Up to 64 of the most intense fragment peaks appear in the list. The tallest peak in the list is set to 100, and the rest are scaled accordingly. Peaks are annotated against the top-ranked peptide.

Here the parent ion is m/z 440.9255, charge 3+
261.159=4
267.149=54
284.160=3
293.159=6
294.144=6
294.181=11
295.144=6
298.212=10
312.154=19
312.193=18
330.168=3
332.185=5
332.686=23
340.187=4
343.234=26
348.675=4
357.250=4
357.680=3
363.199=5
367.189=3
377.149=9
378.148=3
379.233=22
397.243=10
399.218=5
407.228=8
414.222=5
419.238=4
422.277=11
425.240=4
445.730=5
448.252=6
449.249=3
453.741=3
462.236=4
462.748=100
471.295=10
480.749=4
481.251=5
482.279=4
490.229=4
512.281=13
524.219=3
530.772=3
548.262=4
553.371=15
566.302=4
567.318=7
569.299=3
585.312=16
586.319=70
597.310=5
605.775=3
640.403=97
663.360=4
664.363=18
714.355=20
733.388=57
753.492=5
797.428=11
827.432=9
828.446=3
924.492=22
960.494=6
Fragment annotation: y4 at 448.25, y5 at 585.31, y5++ at 293.16, y6 at 714.36, y6++ at 357.68, y7 at 827.43, y7++ at 414.22, y8 at 924.49, y8++ at 462.75, y9++ at 512.28, b3 at 298.21, y6-H2O++ at 348.68, y8-H2O++ at 453.74, int. PLE at 340.19
Rank 1: ALLVPLEHATTR - very strong, 99%
Theoretical neutral mass: 1319.7561 Da | Precursor error: -1.1 ppm | Bond coverage: 6 of 11 | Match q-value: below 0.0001 | Protein match: Porphobilinogen deaminase (hemC, Q1D8Z8) | Species: Myxococcus xanthus | Observed mass: 1319.755 Da | Order not fixed by the main ion series: A1-L3, A9-R12
Further peaks fit a co-eluting peptide: ELSLPPVK, charge 2, m/z 441.77; its peaks: b3 at 330.17, y3 at 343.23, y5 at 553.37, y6 at 640.40, y7 at 753.49

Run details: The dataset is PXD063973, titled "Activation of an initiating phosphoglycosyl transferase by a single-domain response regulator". The sample analysed here came from Myxococcus xanthus DK 1622. Sample conditions: strain: DK1622 background; material: cells. enzyme=trypsin. How were the spectra acquired? On Orbitrap Exploris 480, using HCD.